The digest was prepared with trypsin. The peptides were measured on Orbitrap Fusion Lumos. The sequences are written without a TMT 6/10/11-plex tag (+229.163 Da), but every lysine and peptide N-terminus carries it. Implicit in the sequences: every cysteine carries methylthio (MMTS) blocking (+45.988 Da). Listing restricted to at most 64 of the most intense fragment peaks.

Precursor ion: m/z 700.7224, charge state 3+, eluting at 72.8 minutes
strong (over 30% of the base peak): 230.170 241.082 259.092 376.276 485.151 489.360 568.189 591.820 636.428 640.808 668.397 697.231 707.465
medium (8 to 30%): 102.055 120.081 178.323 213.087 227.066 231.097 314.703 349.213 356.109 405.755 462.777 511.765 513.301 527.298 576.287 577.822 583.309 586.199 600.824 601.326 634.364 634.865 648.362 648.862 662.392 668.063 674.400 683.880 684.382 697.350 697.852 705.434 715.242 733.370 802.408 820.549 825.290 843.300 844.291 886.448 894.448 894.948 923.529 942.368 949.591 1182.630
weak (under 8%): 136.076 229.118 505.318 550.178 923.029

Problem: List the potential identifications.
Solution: RIES[Phospho]LNEEIAFLK, 99%

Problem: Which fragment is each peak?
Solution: y4 at 707.465, y1 at 376.276, b8-H3PO4++ at 591.820, y3 at 636.428, y2 at 489.360, whole tag at 230.170, b8++ at 640.808, int EE-H2O at 241.082, int EE at 259.092, y5 at 820.549, imm. E at 102.055, b9-H3PO4++ 13C at 648.862, b4-H3PO4++ at 349.213, b7-H3PO4++ at 527.298, b9-H3PO4++ at 648.362, b10-H3PO4++ 13C at 684.382, b10-H3PO4++ at 683.880, imm. F at 120.081, b6-H3PO4++ at 462.777, b3++ at 314.703, b8-H3PO4 at 1182.630, b7++ at 576.287, b6++ at 511.765, precursor-H3PO4+++ at 668.063, int EE-CO at 231.097, b9++ 13C at 697.852, b5-H3PO4++ at 405.755, y6 at 949.591, b9++ at 697.350